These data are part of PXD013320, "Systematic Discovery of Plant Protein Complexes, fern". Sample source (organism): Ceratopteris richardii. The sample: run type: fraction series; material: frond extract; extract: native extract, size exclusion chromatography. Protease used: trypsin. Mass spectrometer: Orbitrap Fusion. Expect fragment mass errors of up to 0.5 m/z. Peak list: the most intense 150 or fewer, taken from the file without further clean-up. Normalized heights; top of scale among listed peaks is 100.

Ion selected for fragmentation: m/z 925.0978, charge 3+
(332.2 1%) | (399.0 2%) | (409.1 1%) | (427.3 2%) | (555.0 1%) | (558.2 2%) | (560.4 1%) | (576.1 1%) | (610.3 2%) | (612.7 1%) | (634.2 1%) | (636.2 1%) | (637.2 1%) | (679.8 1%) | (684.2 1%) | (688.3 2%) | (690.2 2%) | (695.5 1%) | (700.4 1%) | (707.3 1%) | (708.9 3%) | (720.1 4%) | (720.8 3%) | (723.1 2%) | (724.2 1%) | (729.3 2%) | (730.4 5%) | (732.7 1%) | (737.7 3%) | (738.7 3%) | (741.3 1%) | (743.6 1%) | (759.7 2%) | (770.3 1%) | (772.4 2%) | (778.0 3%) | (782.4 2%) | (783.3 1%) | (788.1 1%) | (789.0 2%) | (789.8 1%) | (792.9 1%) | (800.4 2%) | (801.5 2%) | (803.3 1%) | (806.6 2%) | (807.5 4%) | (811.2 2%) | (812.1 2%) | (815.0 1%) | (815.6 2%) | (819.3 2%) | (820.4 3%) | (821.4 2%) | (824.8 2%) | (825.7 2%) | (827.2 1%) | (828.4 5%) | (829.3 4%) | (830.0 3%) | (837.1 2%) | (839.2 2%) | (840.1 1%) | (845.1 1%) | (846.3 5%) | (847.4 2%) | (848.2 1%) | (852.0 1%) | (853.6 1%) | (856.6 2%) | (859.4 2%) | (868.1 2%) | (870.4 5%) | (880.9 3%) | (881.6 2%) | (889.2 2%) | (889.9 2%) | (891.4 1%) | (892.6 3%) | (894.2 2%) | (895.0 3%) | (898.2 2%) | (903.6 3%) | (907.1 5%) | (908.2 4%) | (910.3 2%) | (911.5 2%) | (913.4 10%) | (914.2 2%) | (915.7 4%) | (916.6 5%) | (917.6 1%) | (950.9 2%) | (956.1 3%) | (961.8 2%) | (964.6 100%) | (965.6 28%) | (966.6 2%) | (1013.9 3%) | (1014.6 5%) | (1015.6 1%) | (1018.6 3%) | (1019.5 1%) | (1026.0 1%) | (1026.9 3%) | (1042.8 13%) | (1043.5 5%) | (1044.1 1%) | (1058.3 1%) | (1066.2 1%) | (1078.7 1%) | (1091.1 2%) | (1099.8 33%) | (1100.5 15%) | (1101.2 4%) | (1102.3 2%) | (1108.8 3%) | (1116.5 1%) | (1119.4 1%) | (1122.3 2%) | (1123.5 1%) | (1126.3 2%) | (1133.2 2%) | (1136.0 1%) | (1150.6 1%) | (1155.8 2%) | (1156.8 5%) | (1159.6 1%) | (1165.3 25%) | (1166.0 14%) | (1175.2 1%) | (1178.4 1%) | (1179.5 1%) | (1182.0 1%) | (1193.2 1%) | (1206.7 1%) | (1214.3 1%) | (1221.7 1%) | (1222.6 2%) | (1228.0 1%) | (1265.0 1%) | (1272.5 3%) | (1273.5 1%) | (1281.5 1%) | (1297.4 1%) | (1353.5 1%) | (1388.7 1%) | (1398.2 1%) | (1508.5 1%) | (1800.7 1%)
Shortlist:
1. EDSIMNGVPLEDFGGGHPDPNLTYAK (99%)
Mods: none; Chemical formula: C121H181N31O42S; Theoretical neutral mass: 2772.2701 Da; Mass error: +0.5 ppm; Explained intensity: 38%; Observed mass: 2772.272 Da; Stretches of unproven order: E1-I4, P9-D12, F13-H17, P18-K26
Annotation: y9 = 1018.6, y14++ = 737.7, y18++ = 964.6, y19++ = 1013.9, y20++ = 1042.8, y21++ = 1099.8, y22++ = 1165.3, b8 = 846.3, b5-H2O = 558.2, b8-H2O = 828.4, b15-H2O++ = 772.4, b8 isotope = 847.4, y9 isotope = 1019.5